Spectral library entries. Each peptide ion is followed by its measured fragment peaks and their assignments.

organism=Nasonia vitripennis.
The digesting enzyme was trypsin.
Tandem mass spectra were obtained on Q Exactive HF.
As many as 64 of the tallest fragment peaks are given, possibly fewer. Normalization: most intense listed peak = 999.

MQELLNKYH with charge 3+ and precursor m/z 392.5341
84.04 116 immonium E-H2O
84.08 146 immonium K-NH3
86.10 999 immonium L/I
87.06 88 immonium N
101.07 56 immonium Q
104.05 794 immonium M
110.07 264 immonium H
120.08 124
129.10 274
130.09 77
136.08 477 immonium Y
145.10 245
147.11 144
149.02 138
149.07 132
156.08 551 y1
157.13 151
158.09 57
159.11 131
173.09 124
175.12 311
191.12 52
197.13 118
199.18 49
212.10 51
213.09 46
214.15 60
215.14 134
226.12 51
235.14 230
243.14 73 internal NK
244.17 62
258.11 58 internal QE
260.11 100 b2
260.20 56
267.12 68
272.16 56
301.13 58 y2-H2O
319.14 206 y2
354.17 83
383.73 57
387.13 52
389.14 93 b3
406.21 109 internal NKY
428.25 54
447.23 114 y3
449.74 67 y7-H2O++
488.28 74
500.22 60
504.29 249
505.75 55
513.77 112 y8-H2O++
514.26 249 y8-NH3++
521.23 165
543.31 90
544.25 51 y4-NH3
550.28 55
561.28 266 y4
620.30 59
627.34 88
651.34 49
674.36 122 y5
787.44 52 y6
812.41 49
Estimated confidence: confident

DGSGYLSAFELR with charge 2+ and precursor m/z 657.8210
101.07 52
102.06 86 immonium E
104.05 58
110.07 110
120.08 407 immonium F
129.10 320
130.09 78
133.04 51
136.08 466 immonium Y
143.12 55
145.06 72 a2
147.11 111
159.09 81
159.11 76
173.05 131 b2
173.13 58 internal LS-CO
175.12 217 y1
183.15 73
185.16 46
187.14 95
193.10 53 internal GY-CO
197.13 49
199.18 52
200.14 81
201.12 110 internal LS
211.14 49
215.14 66
221.09 48 internal GY
228.13 70
232.09 43 a3
242.08 94 b3-H2O
249.12 80
249.16 53
260.09 82 b3
288.20 229 y2
291.10 45
299.10 206 b4-H2O
308.12 56 internal SGY
317.11 104 b4
337.15 51
378.13 88
417.14 50
417.24 78 y3
434.17 141
435.15 43
452.18 140 a5
462.16 110 b5-H2O
480.17 104 b5
530.24 44
564.31 169 y4
635.35 268 y5
663.32 50
676.33 46
700.38 70
715.38 45
722.38 999 y6
764.38 48
829.42 70
835.47 797 y7
893.42 78
950.40 60
998.53 192 y8
1055.55 262 y9
1059.47 49
Estimated confidence: confident

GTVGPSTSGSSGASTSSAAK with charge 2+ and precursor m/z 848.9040
129.10 83 y1-H2O
147.11 94 y1
215.66 100
218.15 146 y2
240.13 256 b3-H2O
302.50 90
315.16 129 b4
325.15 98
463.25 91 y5
582.28 85
631.38 125
651.33 155 y7
656.40 88
691.82 674 y16++
702.32 257
711.32 112 y17-H2O++
720.33 490 y17++
769.87 115 y18++
779.39 278 y9
831.39 157
840.40 90
866.42 312 y10
953.45 267 y11
1010.48 799 y12
1097.51 999 y13
1198.55 410 y14
1285.56 297
1382.63 542 y16
1439.67 260 y17
1440.65 272
Estimated confidence: confident

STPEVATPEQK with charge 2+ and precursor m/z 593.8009
84.04 16 immonium E-H2O
84.08 119 immonium K-NH3
86.10 81
91.06 37
101.07 30 immonium Q
102.06 17 immonium E
110.07 145
115.09 18
116.07 106
120.08 17
129.10 397 y1-H2O
130.09 40 y1-NH3
136.08 35
143.08 131
147.11 153 y1
155.09 29
161.09 187 a2
175.12 45
183.15 31
189.09 165 b2
199.11 295 internal TP
199.18 37
227.10 698 internal PE
239.09 95
240.14 58
249.10 32
257.16 45 y2-H2O
258.14 73 a3
266.12 50
268.13 27 b3-H2O
272.17 50
275.17 120 y2
285.01 116
299.06 64
326.17 229 internal PEV
355.07 403
355.16 47 internal PEQ
397.21 56
415.18 16 b4
480.25 49
483.25 17 y4-H2O
490.76 82 y9-H2O++
498.25 68 internal PEVAT
499.76 999 y9++
501.27 423 y4
562.29 56
576.77 16
583.83 18
584.33 18
584.79 60 precursor-H2O++
602.31 195 y5
655.34 40 y6-H2O
673.35 380 y6
724.35 30
754.40 17 y7-H2O
772.42 515 y7
858.45 46
883.45 17 y8-H2O
901.46 222 y8
922.44 26
930.46 35
959.52 39
998.51 237 y9
1056.57 16
Estimated confidence: confident